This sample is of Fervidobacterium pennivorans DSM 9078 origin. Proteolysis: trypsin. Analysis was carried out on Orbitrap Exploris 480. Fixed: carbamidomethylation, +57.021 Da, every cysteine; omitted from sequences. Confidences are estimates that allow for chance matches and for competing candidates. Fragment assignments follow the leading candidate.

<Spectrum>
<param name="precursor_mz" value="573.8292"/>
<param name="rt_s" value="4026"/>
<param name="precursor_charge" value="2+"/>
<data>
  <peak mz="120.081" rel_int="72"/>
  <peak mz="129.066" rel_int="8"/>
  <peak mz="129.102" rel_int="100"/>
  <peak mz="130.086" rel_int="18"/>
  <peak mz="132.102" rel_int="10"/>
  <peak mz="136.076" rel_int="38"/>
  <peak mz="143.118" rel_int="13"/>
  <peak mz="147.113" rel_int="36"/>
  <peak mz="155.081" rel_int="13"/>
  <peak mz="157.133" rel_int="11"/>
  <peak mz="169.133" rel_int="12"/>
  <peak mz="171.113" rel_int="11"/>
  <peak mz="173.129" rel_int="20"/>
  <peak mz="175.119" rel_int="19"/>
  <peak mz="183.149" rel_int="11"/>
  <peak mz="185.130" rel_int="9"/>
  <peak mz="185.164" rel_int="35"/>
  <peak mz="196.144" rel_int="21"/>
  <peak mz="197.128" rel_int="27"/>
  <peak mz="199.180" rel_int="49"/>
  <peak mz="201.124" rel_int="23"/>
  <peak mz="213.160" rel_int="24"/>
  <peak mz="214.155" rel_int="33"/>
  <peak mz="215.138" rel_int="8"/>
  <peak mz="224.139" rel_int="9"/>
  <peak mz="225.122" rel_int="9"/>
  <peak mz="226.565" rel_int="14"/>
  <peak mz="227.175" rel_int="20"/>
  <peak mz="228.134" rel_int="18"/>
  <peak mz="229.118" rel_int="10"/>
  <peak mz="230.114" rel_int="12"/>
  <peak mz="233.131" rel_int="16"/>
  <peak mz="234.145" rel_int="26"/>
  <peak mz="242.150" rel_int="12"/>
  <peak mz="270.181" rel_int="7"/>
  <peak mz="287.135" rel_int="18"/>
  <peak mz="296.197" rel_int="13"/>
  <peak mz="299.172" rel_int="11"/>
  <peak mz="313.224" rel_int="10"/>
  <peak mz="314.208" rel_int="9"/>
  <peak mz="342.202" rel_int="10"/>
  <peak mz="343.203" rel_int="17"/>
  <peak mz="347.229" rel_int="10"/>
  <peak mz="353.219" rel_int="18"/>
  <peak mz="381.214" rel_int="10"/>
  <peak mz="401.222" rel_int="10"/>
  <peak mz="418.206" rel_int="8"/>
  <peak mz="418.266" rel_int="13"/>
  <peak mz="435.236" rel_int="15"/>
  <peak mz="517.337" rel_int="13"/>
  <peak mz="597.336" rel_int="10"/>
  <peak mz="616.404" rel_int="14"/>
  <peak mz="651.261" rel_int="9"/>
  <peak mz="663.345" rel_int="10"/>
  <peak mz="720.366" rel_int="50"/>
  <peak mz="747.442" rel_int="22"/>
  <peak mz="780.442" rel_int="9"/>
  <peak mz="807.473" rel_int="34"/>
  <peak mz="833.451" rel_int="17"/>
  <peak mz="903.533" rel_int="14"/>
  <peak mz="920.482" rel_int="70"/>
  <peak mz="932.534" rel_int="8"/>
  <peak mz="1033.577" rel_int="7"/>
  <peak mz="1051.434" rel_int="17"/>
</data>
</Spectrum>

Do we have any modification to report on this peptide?
Negative.

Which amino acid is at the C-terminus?
R, that is, arginine.

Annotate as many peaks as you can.
y(1) at 175.119, y(3) at 435.236, y(5) at 663.345, y(6) at 720.366, y(7) at 833.451, y(8) at 920.482, y(9) at 1033.577, b(2) at 227.175, b(3) at 314.208, y(3)-NH3 at 418.206, b(3)-H2O at 296.197, a(2) at 199.180, internal LGV at 270.181, Imm-Y at 136.076

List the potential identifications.
- LLSLGVEPYR	very strong, 99%
Probably mixed in: QLGVMVVAISK (2+, m/z 572.84): y(1) at 147.113, y(2) at 234.145, b(2) at 242.150, b(3) at 299.172, y(3) at 347.229, y(4) at 418.266, y(5) at 517.337, y(6) at 616.404, y(7) at 747.442, y(9) at 903.533